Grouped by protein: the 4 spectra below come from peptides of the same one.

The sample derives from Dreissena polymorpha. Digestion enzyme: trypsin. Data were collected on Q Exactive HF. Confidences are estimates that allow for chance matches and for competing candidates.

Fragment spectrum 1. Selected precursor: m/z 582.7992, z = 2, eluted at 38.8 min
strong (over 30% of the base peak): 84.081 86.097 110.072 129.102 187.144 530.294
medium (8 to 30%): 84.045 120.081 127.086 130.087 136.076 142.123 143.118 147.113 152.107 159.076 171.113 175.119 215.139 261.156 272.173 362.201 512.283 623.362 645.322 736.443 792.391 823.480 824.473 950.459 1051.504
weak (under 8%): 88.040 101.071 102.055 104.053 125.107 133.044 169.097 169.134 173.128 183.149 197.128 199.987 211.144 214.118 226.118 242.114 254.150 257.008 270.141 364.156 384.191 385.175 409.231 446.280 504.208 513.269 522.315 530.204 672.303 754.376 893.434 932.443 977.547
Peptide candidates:
1) LTGTFDPATNK 99%
Fragment matches:
imm. L/I: 86.097
y5: 530.294
y1-18: 129.102
a2: 187.144
imm. K-17: 84.081
imm. F: 120.081
b2: 215.139
y9: 950.459
y3: 362.201
y6: 645.322
y10: 1051.504
y7: 792.391
int. TG: 159.076
y1: 147.113
y1-17: 130.087
y2: 261.156
y5-18: 512.283
b2-18: 197.128
int. PA: 169.097
b3-18: 254.150
y9-18: 932.443
y5-17: 513.269
y8: 893.434
int. DPAT: 385.175
imm. D: 88.040

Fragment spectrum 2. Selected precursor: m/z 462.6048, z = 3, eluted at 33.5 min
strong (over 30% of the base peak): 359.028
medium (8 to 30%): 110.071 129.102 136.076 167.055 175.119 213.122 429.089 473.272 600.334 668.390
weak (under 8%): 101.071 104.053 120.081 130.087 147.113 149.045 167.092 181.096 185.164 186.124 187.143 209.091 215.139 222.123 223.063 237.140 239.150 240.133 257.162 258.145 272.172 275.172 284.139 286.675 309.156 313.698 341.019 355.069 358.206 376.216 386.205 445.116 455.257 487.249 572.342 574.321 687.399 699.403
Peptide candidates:
1) TGKAEIVLTPTQK 99%
Fragment matches:
y1-18: 129.102
y4: 473.272
b6: 600.334
y5: 574.321
b5: 487.249
b7: 699.403
y1: 147.113
y2-17: 258.145
y6: 687.399
y2: 275.172
y2-18: 257.162
y1-17: 130.087
y4^2: 237.140
int. GKAE: 386.205
y3: 376.216
imm. Q: 101.071
a6: 572.342
y4-18: 455.257
b4: 358.206

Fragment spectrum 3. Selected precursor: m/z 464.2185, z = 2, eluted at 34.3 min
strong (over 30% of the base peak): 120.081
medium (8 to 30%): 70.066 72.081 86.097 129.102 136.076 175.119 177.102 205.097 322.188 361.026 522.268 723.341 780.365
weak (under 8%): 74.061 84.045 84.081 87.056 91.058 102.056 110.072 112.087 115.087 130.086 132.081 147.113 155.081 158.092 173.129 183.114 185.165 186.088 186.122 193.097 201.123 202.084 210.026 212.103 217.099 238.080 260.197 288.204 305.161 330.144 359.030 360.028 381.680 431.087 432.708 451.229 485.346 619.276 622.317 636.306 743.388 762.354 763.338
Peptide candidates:
1) FGSNAEFR 99%
Fragment matches:
imm. F: 120.081
y2: 322.188
y7: 780.365
b2: 205.097
y6: 723.341
y1: 175.119
a2: 177.102
y4: 522.268
y5: 636.306
y3: 451.229
y1-17: 158.092
y2-17: 305.161
y7-17: 763.338
y7-18: 762.354
imm. E: 102.056
int. NA: 186.088
imm. N: 87.056
y7-18^2: 381.680
imm. E-18: 84.045
imm. R-17: 112.087
int. SN: 202.084

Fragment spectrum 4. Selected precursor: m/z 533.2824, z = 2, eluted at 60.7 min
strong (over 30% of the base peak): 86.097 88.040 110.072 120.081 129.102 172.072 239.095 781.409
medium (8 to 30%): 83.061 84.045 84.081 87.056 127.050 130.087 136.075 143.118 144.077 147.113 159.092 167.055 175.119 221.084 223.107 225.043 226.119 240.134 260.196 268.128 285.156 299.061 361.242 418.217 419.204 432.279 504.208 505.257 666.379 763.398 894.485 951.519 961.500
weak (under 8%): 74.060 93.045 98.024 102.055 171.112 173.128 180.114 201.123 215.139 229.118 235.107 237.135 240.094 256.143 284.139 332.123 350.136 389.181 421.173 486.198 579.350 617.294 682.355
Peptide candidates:
1) NGLDSFATLK 99%
Fragment matches:
imm. L/I: 86.097
b2: 172.072
y7: 781.409
imm. F: 120.081
y1-18: 129.102
imm. D: 88.040
a2: 144.077
imm. K-17: 84.081
y1: 147.113
y6: 666.379
a1: 87.056
b3: 285.156
y3: 361.242
y2: 260.196
int. GL-28: 143.118
y1-17: 130.087
b3-17: 268.128
y4: 432.279
y7-18: 763.398
y8: 894.485
y9: 951.519
int. DSF-18: 332.123
int. LD-28: 201.123
int. DSF: 350.136
int. DSFA: 421.173
imm. T: 74.060
y5: 579.350
int. GL: 171.112
int. SF: 235.107
int. LD: 229.118
int. TL: 215.139

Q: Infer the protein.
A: VWFD domain-containing protein (DPMN_085264, A0A9D3YFR2).